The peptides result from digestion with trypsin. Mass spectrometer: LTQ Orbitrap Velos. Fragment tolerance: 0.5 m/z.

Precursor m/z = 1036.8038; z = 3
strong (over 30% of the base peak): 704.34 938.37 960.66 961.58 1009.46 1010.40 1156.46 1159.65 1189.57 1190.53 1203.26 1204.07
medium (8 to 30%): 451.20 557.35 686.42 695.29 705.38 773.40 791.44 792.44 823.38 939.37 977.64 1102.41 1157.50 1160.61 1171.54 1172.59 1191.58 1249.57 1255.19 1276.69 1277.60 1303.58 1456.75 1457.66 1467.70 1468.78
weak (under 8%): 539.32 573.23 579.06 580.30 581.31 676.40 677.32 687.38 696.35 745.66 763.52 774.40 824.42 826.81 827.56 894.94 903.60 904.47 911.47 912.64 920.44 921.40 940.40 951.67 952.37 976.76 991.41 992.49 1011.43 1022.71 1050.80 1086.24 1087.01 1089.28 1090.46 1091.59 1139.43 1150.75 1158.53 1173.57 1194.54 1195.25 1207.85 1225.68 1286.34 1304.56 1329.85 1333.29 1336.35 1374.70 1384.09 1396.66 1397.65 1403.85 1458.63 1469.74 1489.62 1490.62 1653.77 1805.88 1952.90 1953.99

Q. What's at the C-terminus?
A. Arginine (R).

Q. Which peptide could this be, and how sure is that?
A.
1. GGDITLFSPSDVPGLYDAFFADQDEFER, probability 99%

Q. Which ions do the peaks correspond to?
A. {"y3": 451.20, "b6-H2O": 539.32, "b6": 557.35, "y4": 580.30, "a7": 676.40, "b7-H2O": 686.42, "b7-H2O+i": 687.38, "y5": 695.29, "y5+i": 696.35, "b7": 704.34, "b7+i": 705.38, "b8-H2O": 773.40, "b8-H2O+i": 774.40, "b8": 791.44, "b8+i": 792.44, "y6": 823.38, "y6+i": 824.42, "y13^2": 826.81, "y7-H2O": 920.44, "y7": 938.37, "y7+i": 939.37, "y16^2": 960.66, "y8-H2O": 991.41, "y8-NH3": 992.49, "y8": 1009.46, "y8+i": 1010.40, "b11": 1090.46, "b11+i": 1091.59, "y19-NH3^2 or y19-H2O^2": 1102.41, "y9-NH3": 1139.43, "y9": 1156.46, "y9+i": 1157.50, "y20^2": 1159.65, "b12-H2O": 1171.54, "b12-H2O+i": 1172.59, "b12": 1189.57, "b12+i": 1190.53, "y21^2": 1203.26, "y22^2": 1276.69, "y10": 1303.58, "y10+i": 1304.56, "y23^2": 1333.29, "b15": 1456.75, "b15+i": 1457.66, "b27^2": 1467.70, "y12": 1489.62, "y12+i": 1490.62, "b18": 1805.88, "b19": 1952.90, "b19+i": 1953.99}

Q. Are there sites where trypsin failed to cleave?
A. None were missed.

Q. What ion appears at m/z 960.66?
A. That peak, m/z 960.66, is y16^2: the last 16 residues (PGLYDAFFADQDEFER), charge 2+.

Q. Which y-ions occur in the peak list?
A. y3, y4, y5, y6, y7, y8, y9, y10, y12, y13, y16, y20, y21, y22 and y23.